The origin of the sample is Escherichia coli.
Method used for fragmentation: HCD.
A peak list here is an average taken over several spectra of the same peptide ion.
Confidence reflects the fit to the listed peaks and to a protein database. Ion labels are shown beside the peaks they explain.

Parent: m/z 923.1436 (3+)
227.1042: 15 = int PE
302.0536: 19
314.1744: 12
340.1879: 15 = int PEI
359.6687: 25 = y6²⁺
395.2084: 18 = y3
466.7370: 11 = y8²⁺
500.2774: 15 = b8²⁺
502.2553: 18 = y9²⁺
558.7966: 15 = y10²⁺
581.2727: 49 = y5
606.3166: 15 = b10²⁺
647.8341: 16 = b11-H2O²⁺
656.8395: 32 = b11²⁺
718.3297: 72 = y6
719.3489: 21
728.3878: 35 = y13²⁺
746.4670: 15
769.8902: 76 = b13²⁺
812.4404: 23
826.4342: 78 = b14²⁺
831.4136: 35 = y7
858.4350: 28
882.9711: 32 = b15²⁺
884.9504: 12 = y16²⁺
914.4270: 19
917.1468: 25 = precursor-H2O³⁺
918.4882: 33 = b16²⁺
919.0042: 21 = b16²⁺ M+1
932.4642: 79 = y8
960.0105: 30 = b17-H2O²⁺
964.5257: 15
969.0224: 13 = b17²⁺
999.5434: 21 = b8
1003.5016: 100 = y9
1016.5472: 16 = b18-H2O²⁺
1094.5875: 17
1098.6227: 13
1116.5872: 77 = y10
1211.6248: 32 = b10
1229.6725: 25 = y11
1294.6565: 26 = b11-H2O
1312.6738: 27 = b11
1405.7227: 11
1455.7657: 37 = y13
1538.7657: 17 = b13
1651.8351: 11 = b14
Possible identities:
- IRKHFESTPDTPEIIATIHGEGYR	90%
Modifications: none; Chemical formula: C123H191N35O38; Calculated mass: 2766.4089 Da; Intensity explained: 86%; From protein: Aerobic respiration control protein ArcA (arcA, P0A9Q1); Taxon: Escherichia coli; Stretches of unproven order: I1-T8, P9-D10, P12-E13, G20-E21, G22-R24